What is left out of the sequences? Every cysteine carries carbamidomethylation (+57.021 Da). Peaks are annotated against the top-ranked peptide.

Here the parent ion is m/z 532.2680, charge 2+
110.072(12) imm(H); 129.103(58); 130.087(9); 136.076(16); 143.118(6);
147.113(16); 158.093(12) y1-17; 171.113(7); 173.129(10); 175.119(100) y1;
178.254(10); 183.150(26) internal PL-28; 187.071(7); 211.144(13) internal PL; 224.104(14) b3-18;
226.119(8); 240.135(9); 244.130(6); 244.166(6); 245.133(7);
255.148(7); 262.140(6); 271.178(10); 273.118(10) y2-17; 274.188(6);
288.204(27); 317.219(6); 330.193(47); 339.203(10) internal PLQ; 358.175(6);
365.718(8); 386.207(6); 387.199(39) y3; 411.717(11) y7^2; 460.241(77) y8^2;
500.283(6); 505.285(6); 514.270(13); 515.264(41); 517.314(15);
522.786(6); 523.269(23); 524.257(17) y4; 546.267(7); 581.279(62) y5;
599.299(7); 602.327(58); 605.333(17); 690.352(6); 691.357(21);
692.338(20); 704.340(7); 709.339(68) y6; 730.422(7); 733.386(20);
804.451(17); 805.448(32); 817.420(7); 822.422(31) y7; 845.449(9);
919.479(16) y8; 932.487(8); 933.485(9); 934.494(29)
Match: GSPLQGHPDR (prob. 0.99)
Mods: none | Mass error: +0.7 ppm | Cleavages seen: 7 of 9 | Precursor neutral mass: 1062.521 Da

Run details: organism=Moorella thermoacetica ATCC 39073. The sample: strain: ATCC 39073. Protease used: trypsin. Acquired on Orbitrap Fusion Lumos with HCD.